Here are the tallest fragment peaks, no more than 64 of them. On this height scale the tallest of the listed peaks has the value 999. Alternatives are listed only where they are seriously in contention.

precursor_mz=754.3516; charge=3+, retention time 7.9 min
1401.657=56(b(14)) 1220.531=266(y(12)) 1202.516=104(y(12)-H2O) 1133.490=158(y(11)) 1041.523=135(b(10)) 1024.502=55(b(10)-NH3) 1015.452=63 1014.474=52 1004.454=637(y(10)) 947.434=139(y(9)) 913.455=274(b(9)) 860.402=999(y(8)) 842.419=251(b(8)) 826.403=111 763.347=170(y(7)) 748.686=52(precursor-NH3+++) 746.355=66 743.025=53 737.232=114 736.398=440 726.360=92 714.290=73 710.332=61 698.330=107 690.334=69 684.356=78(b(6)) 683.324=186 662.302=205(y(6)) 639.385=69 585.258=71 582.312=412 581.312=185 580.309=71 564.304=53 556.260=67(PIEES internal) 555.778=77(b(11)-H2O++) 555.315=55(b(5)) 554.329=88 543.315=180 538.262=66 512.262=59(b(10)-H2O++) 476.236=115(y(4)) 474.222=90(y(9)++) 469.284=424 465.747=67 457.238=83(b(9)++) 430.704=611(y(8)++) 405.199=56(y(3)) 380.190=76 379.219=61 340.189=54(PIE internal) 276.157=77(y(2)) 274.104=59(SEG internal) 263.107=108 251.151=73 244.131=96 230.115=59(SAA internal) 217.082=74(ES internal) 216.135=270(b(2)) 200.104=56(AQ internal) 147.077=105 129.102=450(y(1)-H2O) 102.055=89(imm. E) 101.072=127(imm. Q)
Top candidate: SKPIEESAAQSEGSPTGEAEEK (prob. 0.99)
Mods: none | Molecular formula: C92H149N25O41 | Monoisotopic mass: 2260.0343 Da | Error: -0.6 ppm | Cleavages seen: 15 of 21 | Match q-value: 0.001 | Protein match: Copper amine oxidase N-terminal domain-containing protein (SAMN02745218_01832, A0A1M5A8U2) | Location: 558-579 | Peptide ends: one end was not made by the enzyme | Residues whose order the peaks leave open: S1-K2, P3-E5, S7-A8, G17-E18, E21-K22

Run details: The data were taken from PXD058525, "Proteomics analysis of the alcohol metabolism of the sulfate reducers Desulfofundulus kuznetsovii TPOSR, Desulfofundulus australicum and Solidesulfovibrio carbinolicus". Sample conditions: organism: Desulfofundulus kuznetsovii; strain: TPOSR; material: cells; genotype: wild type; treatment: electron donor: lactate (control); dose: 20 mM; time: mid-exponential phase; setting: 55 °C. Proteins were cut into peptides with trypsin. Instrument = Orbitrap Exploris 480; fragmentation = HCD.